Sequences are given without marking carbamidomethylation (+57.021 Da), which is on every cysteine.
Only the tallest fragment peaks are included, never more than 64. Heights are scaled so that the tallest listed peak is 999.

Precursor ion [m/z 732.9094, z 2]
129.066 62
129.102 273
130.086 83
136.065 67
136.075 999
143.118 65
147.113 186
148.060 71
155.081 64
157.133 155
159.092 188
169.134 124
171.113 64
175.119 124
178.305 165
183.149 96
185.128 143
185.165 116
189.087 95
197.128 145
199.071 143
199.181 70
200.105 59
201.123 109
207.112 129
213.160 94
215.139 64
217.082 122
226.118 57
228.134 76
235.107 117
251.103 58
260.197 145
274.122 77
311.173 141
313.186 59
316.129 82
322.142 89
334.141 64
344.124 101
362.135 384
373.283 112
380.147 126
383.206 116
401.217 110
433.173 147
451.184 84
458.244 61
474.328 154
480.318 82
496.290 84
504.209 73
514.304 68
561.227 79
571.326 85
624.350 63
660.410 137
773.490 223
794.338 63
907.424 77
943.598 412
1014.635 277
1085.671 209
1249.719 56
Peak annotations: 147.113 -> y(1) | 260.197 -> y(2) | 373.283 -> y(3) | 474.328 -> y(4) | 660.410 -> y(5) | 773.490 -> y(6) | 943.598 -> y(8) | 1014.635 -> y(9) | 1085.671 -> y(10) | 217.082 -> b(2) | 380.147 -> b(3) | 451.184 -> b(4) | 129.102 -> y(1)-H2O | 130.086 -> y(1)-NH3 | 199.071 -> b(2)-H2O | 362.135 -> b(3)-H2O | 433.173 -> b(4)-H2O | 504.209 -> b(5)-H2O | 561.227 -> b(6)-H2O | 189.087 -> a(2) | 129.066 -> int. AG | 143.118 -> int. GL-CO | 171.113 -> int. GL | 197.128 -> int. TI-H2O | 200.105 -> int. AAG | 207.112 -> int. YA-CO | 215.139 -> int. TI | 235.107 -> int. YA | 313.186 -> int. AAGL | 383.206 -> int. LWT-H2O | 401.217 -> int. LWT | 514.304 -> int. LLWT | 136.075 -> Imm-Y | 159.092 -> Imm-W
Leading candidate: DTYAAGLLWTIIK
Posterior probability: 0.99
Mods: none
Bonds covered: 10 of 12
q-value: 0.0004
Order not fixed by the main ion series: D1-T2, G6-L7

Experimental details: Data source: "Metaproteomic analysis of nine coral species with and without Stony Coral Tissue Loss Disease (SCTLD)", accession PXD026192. Sample conditions: organism: Meandrina meandrites; material: coral nubbin (tissue with skeleton). The digesting enzyme was trypsin. MS instrument: Orbitrap Fusion Lumos.